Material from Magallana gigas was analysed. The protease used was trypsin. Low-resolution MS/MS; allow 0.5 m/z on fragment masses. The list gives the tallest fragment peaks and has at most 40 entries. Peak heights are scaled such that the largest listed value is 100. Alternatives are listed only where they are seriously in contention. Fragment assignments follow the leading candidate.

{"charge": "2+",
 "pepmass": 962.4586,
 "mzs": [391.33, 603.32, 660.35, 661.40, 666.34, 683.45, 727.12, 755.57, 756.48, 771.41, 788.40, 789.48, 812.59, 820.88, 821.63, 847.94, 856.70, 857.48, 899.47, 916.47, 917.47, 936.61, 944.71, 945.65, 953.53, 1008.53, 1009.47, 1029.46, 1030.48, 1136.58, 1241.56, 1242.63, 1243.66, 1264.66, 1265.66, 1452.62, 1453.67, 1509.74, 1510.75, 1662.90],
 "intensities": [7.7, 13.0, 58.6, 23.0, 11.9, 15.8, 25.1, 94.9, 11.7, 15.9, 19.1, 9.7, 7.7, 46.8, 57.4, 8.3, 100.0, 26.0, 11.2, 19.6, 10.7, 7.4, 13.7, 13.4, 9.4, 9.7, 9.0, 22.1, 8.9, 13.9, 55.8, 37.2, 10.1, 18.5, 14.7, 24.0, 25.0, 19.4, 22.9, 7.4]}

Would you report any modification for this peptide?
No, nothing to report.

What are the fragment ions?
| m/z | ion |
|---|---|
| 391.33 | y3 |
| 603.32 | y5 |
| 660.35 | y6 |
| 788.40 | y7 |
| 916.47 | y8 |
| 1029.46 | y9 |
| 1241.56 | y11 |
| 1452.62 | y13 |
| 727.12 | y13^2+ |
| 1509.74 | y14 |
| 755.57 | y14^2+ |
| 820.88 | y15^2+ |
| 856.70 | y16^2+ |
| 683.45 | b7 |
| 1008.53 | b10 |
| 1136.58 | b11 |
| 1264.66 | b12 |
| 1662.90 | b16 |
| 771.41 | y7-17 |
| 899.47 | y8-17 |
| 666.34 | b7-17 |
| 953.53 | precursor-18^2+ |
| 661.40 | y6 M+1 |
| 789.48 | y7 M+1 |
| 917.47 | y8 M+1 |
| 1030.48 | y9 M+1 |
| 1242.63 | y11 M+1 |
| 1265.66 | b12 M+1 |
| 1453.67 | y13 M+1 |

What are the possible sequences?
LVAMGPNPDLQQGPDESR (probable)

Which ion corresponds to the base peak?
The ion y16^2+ gives the peak at m/z 856.70; it corresponds to the last 16 residues (AMGPNPDLQQGPDESR), charge 2+.

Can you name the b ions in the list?
b7, b10, b11, b12 and b16.